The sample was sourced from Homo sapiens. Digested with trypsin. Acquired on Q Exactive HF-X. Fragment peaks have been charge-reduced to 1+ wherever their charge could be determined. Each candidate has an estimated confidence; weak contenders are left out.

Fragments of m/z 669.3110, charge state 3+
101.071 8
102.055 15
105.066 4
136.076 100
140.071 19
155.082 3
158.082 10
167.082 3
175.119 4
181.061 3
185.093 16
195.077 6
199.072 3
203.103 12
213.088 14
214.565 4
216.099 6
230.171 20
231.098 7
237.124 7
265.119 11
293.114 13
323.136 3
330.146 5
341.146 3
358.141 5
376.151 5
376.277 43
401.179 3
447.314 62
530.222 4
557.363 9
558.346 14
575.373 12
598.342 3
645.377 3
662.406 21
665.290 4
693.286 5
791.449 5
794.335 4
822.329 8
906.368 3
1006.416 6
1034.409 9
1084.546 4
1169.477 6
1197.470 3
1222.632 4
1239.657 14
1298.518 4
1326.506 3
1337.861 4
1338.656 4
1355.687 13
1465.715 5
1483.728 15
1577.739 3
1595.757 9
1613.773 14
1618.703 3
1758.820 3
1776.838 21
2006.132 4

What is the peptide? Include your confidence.
1. ETYEEDREYESQAK(+229.16): 99%

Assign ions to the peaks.
376.277 y1; 447.314 y2; 575.373 y3; 662.406 y4; 791.449 y5; 1239.657 y8; 1483.728 y10; 231.098 b2; 557.363 y3-H2O; 558.346 y3-NH3; 645.377 y4-NH3; 1222.632 y8-NH3; 1465.715 y10-H2O; 1595.757 y11-NH3; 1758.820 y12-NH3; 213.088 b2-H2O; 376.151 b3-H2O; 1034.409 b8-H2O; 1197.470 b9-H2O; 1326.506 b10-H2O; 102.055 a1; 203.103 a2; 216.099 internal SQ; 237.124 internal TY-CO; 265.119 internal TY; 293.114 internal YE; 401.179 internal EDR; 530.222 internal EEDR; 101.071 imm Q; 136.076 imm Y; 230.171 whole tag

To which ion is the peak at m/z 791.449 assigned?
At m/z 791.449: y5, corresponding to the last 5 residues (ESQAK), charge 1+.

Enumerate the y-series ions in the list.
y1, y2, y3, y4, y5, y8 and y10.

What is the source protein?
Heterogeneous nuclear ribonucleoprotein L-like (HNRNPLL, Q8WVV9), residues 10 to 23.

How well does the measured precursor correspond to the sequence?
The computed m/z is 669.3111; the error is therefore -0.2 ppm.